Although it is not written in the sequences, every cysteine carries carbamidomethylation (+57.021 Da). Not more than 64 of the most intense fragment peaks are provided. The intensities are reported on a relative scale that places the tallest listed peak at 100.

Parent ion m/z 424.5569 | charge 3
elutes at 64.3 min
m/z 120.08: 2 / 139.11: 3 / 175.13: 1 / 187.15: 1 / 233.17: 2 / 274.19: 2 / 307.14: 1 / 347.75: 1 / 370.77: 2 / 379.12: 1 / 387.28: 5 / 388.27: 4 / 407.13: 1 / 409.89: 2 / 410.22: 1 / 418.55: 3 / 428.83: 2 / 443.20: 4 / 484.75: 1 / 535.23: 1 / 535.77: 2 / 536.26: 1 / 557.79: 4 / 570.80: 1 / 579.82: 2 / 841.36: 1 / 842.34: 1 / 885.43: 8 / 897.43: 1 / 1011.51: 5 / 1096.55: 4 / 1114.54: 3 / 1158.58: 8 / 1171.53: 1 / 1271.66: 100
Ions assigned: none made
Peptide call: none found

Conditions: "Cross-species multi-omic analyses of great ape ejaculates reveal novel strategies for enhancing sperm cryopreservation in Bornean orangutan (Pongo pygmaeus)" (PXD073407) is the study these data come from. The study covers Pan troglodytes and Pongo pygmaeus. The sample: material: sperm cells. The sample was digested using trypsin. Recorded on Orbitrap Fusion.